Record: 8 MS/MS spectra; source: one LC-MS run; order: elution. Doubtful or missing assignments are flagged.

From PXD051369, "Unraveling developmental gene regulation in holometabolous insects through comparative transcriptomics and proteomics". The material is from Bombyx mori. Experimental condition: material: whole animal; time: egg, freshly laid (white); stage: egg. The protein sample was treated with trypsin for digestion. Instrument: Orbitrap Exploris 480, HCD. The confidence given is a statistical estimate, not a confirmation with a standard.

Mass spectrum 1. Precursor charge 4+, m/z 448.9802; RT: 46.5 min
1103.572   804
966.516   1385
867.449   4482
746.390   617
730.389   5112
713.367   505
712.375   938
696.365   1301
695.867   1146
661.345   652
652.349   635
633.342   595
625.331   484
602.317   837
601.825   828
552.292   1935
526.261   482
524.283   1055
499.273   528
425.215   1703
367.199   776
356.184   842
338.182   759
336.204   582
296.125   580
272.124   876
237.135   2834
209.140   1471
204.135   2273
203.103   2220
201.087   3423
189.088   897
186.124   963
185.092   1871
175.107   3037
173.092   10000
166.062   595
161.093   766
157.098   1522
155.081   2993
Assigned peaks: [(161.093, "int(TS-CO)"), (173.092, "a2"), (175.107, "int(TT-CO)"), (185.092, "int(TT-H2O)"), (186.124, "y2-H2O"), (189.088, "int(TS)"), (201.087, "b2"), (203.103, "int(TT)"), (204.135, "y2"), (209.140, "int(VH-CO)"), (237.135, "int(VH)"), (336.204, "int(VHV)"), (338.182, "int(TVH)"), (367.199, "y3"), (425.215, "int(STVH)"), (552.292, "y9²⁺"), (601.825, "y10²⁺"), (633.342, "y5"), (652.349, "y11²⁺"), (695.867, "y12²⁺"), (696.365, "y12²⁺ 13C"), (713.367, "y6-NH3"), (730.389, "y6"), (746.390, "y13²⁺"), (867.449, "y7"), (966.516, "y8"), (1103.572, "y9")]
Proposed peptide: AETTSTVHVHPH[+15.9949]LYGK (70%)

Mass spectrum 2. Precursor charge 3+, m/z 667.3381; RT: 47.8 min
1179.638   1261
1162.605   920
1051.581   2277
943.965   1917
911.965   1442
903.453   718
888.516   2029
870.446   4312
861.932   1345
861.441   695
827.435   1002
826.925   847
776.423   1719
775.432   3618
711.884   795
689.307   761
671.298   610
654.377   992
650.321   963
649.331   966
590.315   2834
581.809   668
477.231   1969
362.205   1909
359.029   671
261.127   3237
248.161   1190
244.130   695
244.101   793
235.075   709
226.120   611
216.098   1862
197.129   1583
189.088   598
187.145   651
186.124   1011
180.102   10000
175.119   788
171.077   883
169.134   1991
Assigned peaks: [(171.077, "int(ST-H2O)"), (189.088, "int(ST)"), (197.129, "b2-CH4SO"), (216.098, "int(NT)"), (235.075, "int(M[+15.9949]S)"), (244.130, "int(DK)"), (248.161, "y2"), (261.127, "b2"), (362.205, "y3"), (477.231, "y4"), (581.809, "y9-NH3²⁺"), (590.315, "y5"), (711.884, "y11²⁺"), (775.432, "y6"), (826.925, "y13²⁺"), (861.441, "y14-H2O²⁺"), (861.932, "y14-NH3²⁺"), (870.446, "y14²⁺"), (888.516, "y7"), (911.965, "y15-CH4SO²⁺"), (943.965, "y15²⁺"), (1051.581, "y8"), (1162.605, "y9-NH3"), (1179.638, "y9")]
Proposed peptide: IM[+15.9949]STEDKQYLK[+57.0215]LDNTK (75%)

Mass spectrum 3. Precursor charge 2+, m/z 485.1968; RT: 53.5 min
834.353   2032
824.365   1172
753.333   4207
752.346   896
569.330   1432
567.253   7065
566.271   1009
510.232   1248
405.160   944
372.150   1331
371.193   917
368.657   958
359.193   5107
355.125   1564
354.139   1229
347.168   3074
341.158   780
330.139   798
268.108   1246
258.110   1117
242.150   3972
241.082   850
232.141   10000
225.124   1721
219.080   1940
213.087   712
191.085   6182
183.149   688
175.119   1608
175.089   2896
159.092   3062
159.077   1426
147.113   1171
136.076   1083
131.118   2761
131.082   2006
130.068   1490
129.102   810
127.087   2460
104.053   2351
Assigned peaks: no ion series assigned
Proposed peptide: no reliable match

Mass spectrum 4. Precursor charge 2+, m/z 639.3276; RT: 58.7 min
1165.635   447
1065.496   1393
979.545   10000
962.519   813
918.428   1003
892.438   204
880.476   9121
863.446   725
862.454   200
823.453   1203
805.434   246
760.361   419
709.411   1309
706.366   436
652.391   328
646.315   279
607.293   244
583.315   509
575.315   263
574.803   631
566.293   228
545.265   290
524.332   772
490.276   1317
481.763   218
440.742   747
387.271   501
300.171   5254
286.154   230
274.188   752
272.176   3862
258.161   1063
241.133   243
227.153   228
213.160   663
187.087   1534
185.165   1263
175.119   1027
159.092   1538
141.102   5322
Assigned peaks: [(175.119, "y1"), (185.165, "a2"), (213.160, "b2"), (241.133, "y2-NH3"), (545.265, "y5"), (646.315, "y6"), (760.361, "y7"), (918.428, "y9"), (1065.496, "y10")]
Proposed peptide: VIFGTNTADTT[-18.0106]R (30%); VIFGTNTAD[-18.0106]TTR (5%)
The doubt is over which residue is modified.

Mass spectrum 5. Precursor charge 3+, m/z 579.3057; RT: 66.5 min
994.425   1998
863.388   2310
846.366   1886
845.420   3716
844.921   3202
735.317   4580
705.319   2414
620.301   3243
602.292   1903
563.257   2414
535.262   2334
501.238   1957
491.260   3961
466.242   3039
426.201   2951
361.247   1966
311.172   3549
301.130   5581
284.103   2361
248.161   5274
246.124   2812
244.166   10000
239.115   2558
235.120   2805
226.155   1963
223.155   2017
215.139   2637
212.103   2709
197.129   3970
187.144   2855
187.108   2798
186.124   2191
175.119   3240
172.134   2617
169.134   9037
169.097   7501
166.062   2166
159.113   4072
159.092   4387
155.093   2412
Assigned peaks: [(248.161, "y2"), (301.130, "b2"), (361.247, "y3"), (501.238, "b8²⁺")]
Proposed peptide: YHIK[+57.0215]SAEDFNIITK (30%)

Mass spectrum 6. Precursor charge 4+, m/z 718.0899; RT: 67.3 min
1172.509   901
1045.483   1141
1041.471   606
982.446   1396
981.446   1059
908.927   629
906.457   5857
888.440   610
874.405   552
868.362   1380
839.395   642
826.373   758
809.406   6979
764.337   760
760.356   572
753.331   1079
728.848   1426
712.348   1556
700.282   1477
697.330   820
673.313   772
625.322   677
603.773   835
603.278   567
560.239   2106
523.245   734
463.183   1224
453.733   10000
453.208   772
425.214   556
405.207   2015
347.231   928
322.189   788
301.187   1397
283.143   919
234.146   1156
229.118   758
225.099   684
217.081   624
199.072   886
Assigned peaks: [(199.072, "int(SE-H2O)"), (217.081, "int(SE)"), (229.118, "int(DL)"), (234.146, "y2"), (347.231, "y3"), (405.207, "y7²⁺"), (453.208, "b11³⁺"), (453.733, "y8²⁺"), (463.183, "int(PSYD)"), (560.239, "int(PPSYD)"), (625.322, "y5"), (697.330, "b6"), (712.348, "y6"), (728.848, "b12²⁺"), (809.406, "y7"), (826.373, "b7"), (874.405, "b15²⁺"), (888.440, "y8-H2O"), (906.457, "y8"), (908.927, "b16-H2O²⁺"), (982.446, "b17²⁺"), (1041.471, "b9"), (1172.509, "b10")]
Proposed peptide: KYNYGAETNMK[+57.0215]VYGASEPPSYDLSK (85%)

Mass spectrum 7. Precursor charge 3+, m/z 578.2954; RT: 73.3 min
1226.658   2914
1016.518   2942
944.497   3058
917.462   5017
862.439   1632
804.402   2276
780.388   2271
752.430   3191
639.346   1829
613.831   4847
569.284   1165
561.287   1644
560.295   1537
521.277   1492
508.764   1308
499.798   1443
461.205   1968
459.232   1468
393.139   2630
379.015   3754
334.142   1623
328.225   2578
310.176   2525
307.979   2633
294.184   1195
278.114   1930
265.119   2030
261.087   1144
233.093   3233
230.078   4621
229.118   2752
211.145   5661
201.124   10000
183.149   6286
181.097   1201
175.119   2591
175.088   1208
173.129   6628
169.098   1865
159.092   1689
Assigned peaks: [(261.087, "b2-NH3"), (278.114, "b2"), (310.176, "y2"), (393.139, "b3"), (459.232, "y7²⁺"), (508.764, "y8²⁺"), (613.831, "y10²⁺"), (780.388, "y6"), (917.462, "y7"), (1016.518, "y8"), (1226.658, "y10")]
Proposed peptide: YNDIPIVHDQNIYK with an M+1 precursor (99%)

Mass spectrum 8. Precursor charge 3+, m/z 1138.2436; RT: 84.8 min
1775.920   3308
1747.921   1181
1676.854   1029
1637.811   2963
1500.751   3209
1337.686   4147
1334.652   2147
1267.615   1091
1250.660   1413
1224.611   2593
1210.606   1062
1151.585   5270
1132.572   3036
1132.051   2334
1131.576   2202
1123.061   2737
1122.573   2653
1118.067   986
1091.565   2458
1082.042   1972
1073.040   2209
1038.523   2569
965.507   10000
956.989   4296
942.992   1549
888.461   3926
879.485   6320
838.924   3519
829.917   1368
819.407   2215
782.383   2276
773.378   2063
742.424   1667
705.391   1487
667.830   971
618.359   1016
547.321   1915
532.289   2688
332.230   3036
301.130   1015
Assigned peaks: [(301.130, "int(HY)"), (332.230, "y2"), (532.289, "b4"), (547.321, "y4"), (618.359, "y5"), (667.830, "b11²⁺"), (705.391, "y6"), (742.424, "b6"), (773.378, "b13-H2O²⁺"), (782.383, "b13²⁺"), (819.407, "y13²⁺"), (829.917, "b14-H2O²⁺"), (838.924, "b14²⁺"), (879.485, "b7"), (888.461, "b15²⁺"), (956.989, "b16²⁺"), (965.507, "y8"), (1038.523, "b17²⁺"), (1073.040, "b18-H2O²⁺"), (1082.042, "b18²⁺"), (1091.565, "b9"), (1122.573, "b19-H2O²⁺"), (1123.061, "b19-NH3²⁺"), (1131.576, "b19²⁺"), (1132.572, "precursor-NH3³⁺"), (1151.585, "y9"), (1224.611, "b20²⁺"), (1250.660, "y10"), (1267.615, "y21²⁺"), (1334.652, "b11"), (1337.686, "y11"), (1500.751, "y12"), (1637.811, "y13"), (1676.854, "b14"), (1747.921, "a15"), (1775.920, "b15")]
Proposed peptide: FRVEPLHPDQDQTLVHYSVWPYSASQK[+57.0215]K (70%); FRVEPLHPDQDQTLVHYSVWPYSASQKK[+57.0215] (5%)
The doubt is over which residue is modified.